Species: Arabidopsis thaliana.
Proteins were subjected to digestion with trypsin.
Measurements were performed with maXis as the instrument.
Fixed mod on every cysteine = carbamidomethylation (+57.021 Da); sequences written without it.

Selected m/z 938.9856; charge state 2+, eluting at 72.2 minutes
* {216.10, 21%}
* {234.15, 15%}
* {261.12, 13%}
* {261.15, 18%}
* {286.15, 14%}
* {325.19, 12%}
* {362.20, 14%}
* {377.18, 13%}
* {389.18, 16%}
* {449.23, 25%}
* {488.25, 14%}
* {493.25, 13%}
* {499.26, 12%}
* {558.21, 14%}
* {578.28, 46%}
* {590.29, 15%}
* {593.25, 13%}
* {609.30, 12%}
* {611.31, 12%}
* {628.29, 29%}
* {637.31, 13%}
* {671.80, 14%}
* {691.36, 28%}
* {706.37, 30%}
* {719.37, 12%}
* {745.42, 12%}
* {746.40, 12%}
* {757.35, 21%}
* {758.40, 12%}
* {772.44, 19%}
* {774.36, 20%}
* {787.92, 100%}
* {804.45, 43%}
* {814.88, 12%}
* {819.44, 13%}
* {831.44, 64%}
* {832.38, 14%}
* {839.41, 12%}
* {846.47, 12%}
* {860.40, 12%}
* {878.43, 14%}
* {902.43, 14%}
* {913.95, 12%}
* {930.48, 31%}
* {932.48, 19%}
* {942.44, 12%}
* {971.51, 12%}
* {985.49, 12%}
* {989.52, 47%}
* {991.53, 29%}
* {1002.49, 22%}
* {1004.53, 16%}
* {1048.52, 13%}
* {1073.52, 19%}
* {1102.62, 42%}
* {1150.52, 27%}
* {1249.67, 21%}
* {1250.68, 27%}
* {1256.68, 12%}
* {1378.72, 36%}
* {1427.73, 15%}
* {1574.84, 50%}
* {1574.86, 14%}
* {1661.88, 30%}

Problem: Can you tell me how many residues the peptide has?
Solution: Its length is 17 residues.

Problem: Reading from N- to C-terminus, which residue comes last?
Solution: Lysine [K].

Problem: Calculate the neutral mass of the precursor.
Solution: It comes to 1875.957 Da, via (m/z − 1.00728) × 2.

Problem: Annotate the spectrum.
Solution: y2+ +SK (234.15); y3+ +Q (362.20); y4+ +S (449.23); y5+ +E (578.28); y6+ +I (691.36); y7+ +L (804.45); y9+ +NA (989.52); y10+ +I (1102.62); y11+ +F (1249.67); y12+ +E (1378.72); y14+ +PV (1574.84); y14++ (787.92); y15+ +S (1661.88); y15++ (831.44); b5+ (499.26); b6+ +E (628.29); b9+ +FIN (1002.49); b10+ +A (1073.52); y9-H2O+ (971.51); b7-H2O+ (757.35); precursor-NH3++ (930.48); y11+ isotope (1250.68)

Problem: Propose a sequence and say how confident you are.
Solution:
1) SQSPVEFINALIESQSK - 99%

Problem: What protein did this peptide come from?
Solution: SWI/SNF complex component SNF12 homolog (At5g14170, Q9FMT4), residues 469 to 485.

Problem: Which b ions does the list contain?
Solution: b5, b6, b9 and b10.